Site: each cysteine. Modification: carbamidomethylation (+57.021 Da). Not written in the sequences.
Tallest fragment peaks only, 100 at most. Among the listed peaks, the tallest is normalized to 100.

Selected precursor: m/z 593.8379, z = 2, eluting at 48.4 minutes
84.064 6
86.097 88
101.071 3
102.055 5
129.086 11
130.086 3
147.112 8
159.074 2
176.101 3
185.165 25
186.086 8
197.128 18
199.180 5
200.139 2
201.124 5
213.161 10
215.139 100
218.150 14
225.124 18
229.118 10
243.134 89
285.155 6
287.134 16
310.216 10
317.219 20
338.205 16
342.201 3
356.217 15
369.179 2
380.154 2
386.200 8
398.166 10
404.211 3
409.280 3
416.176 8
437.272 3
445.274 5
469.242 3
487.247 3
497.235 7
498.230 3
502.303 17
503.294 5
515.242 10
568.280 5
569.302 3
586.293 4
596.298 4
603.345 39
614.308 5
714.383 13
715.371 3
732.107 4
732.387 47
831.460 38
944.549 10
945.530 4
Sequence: ELIVETGQVAK
Conf.: very high
Mods: none
Explained intensity: 83%
Bond coverage: 9 of 10
Annotation: 86.097 -> Imm-L/I | 101.071 -> Imm-Q | 102.055 -> a1 | 130.086 -> y1-17 | 147.112 -> y1 | 185.165 -> int. IV-28 | 186.086 -> int. GQ | 200.139 -> y2-18 | 201.124 -> y2-17 | 213.161 -> int. IV | 215.139 -> a2 | 218.150 -> y2 | 225.124 -> b2-18 | 229.118 -> int. VE | 243.134 -> b2 | 285.155 -> int. GQV | 287.134 -> int. TGQ | 317.219 -> y3 | 338.205 -> b3-18 | 342.201 -> int. IVE | 356.217 -> b3 | 386.200 -> int. TGQV | 416.176 -> int. ETGQ | 437.272 -> b4-18 | 445.274 -> y4 | 502.303 -> y5 | 603.345 -> y6 | 714.383 -> y7-18 | 715.371 -> y7-17 | 732.387 -> y7 | 831.460 -> y8 | 944.549 -> y9

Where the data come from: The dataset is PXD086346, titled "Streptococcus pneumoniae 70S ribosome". Organism of origin: Streptococcus pneumoniae TIGR4. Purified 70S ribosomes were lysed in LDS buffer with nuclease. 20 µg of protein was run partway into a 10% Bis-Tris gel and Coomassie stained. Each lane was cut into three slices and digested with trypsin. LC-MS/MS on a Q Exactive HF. Sample details: strain: TIGR4; material: purified 70S ribosome; extract: in-gel trypsin digest, three gel slices. Proteolysis was carried out with trypsin. The mass spectrometer was Q Exactive HF.